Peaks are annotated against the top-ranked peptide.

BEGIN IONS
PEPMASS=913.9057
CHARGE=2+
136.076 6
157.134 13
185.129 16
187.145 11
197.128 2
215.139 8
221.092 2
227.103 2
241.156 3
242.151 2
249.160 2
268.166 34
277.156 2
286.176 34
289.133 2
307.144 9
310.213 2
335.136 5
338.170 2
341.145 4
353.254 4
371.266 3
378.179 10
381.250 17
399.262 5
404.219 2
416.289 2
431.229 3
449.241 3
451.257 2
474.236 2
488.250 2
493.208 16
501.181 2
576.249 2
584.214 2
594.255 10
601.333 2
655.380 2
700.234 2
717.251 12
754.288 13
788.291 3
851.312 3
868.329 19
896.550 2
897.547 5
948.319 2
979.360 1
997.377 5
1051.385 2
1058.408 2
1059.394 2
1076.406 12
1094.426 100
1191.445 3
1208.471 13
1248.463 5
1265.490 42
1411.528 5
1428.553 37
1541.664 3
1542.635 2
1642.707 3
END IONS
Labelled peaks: 307.14 is y2 +C[+57.0215]K; 378.18 is y3 +A; 493.21 is y4 +N[+0.9840]; 594.26 is y5 +T; 754.29 is y6 +C[+57.0215]; 868.33 is y7 +N; 997.38 is y8 +E; 1094.43 is y9 +P; 1208.47 is y10 +N; 1265.49 is y11 +G; 1428.55 is y12 +Y; 185.13 is b2 +AI; 286.18 is b3 +T; 399.26 is b4 +I; 289.13 is y2-H2O; 576.25 is y5-H2O; 979.36 is y8-H2O; 1076.41 is y9-H2O; 1191.45 is y10-NH3; 1248.46 is y11-NH3; 1411.53 is y12-NH3; 268.17 is b3-H2O; 381.25 is b4-H2O; 601.33 is b6-H2O; 157.13 is a2; 371.27 is a4; 187.15 is int. IT-CO; 197.13 is int. IT-H2O; 215.14 is int. IT; 221.09 is int. YG; 227.10 is int. PE; 249.16 is int. IY-CO; 277.16 is int. IY; 335.14 is int. YGN; 341.15 is int. NPE; 501.18 is int. PENC[+57.0215]; 717.25 is int. PENC[+57.0215]TN[+0.9840]; 136.08 is imm. Y
Call: AITIYGNPENC[+57.0215]TN[+0.9840]AC[+57.0215]K
Certainty: secure
Modifications: carbamidomethylation on C11, deamidation on N13 and carbamidomethylation on C15
Chemical formula: C75H119N21O28S2
Theoretical neutral mass: 1825.7975 Da
Explained intensity: 89%
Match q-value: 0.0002
Observed mass: 1825.797 Da
Order not shown by the fragments: A1-I2, C15-K16

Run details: Species in the dataset: Spodoptera frugiperda and Trichoplusia ni. Sample conditions: strain: High Five; material: cells; extract: tryptic peptides, high pH reversed-phase prefractionated; method: MaxQuant Andromeda peak list, HCD FTMS. The peptides come from proteins digested with trypsin. The software merged each recognised isotope cluster into one peak at charge 1.